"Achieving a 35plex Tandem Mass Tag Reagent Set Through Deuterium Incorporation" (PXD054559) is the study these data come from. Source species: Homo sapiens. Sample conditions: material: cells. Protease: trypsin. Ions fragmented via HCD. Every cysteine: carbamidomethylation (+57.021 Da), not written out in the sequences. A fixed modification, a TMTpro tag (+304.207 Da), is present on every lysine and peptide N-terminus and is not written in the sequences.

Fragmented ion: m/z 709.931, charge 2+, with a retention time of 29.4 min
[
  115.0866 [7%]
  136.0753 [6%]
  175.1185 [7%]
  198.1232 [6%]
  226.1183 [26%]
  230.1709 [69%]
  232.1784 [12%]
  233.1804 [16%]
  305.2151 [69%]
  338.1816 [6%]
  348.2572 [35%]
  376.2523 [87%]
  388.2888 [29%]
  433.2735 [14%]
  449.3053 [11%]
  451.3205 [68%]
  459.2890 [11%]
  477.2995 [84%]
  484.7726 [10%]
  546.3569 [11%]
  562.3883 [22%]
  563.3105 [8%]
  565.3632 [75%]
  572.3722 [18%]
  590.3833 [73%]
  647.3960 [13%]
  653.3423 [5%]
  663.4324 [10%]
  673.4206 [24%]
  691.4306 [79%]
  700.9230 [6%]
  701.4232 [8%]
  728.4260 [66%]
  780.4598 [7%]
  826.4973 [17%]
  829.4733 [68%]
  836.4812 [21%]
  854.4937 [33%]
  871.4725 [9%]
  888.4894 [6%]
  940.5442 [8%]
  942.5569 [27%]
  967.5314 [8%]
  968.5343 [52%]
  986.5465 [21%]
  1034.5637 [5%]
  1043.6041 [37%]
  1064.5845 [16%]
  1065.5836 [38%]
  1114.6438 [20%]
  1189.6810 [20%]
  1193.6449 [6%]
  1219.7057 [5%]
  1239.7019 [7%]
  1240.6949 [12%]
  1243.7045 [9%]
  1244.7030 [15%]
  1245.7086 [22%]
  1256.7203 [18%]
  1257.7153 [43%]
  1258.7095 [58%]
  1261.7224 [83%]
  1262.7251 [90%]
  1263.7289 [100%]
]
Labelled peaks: y1 (451.3205), y2 (565.3632), y3 (728.4260), y4 (829.4733), y5 (942.5569), y6 (1043.6041), b1 (376.2523), b2 (477.2995), b3 (590.3833), b4 (691.4306), b5 (854.4937), b6 (968.5343), b2-H2O (459.2890), b3-H2O (572.3722), b4-H2O (673.4206), b5-H2O (836.4812), a1 (348.2572), a2 (449.3053), a3 (562.3883), a4 (663.4324), a5 (826.4973), a6 (940.5442), p-H2O++ (700.9230), immonium Y (136.0753), cleaved tag (305.2151), p-H2O++ isotope (701.4232)
Plausible peptides:
1. ATLTYNK (very strong, 99%)
Modified residues: only the fixed ones; Molecular formula: C52[13C]14H109N11[15N]4O18; Calculated monoisotopic mass: 1417.8426 Da; Backbone bonds with an ion: 6 of 6; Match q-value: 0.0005; Protein: UAP56-interacting factor (FYTTD1, Q96QD9); Taxon: Homo sapiens; Order not fixed by the main ion series: none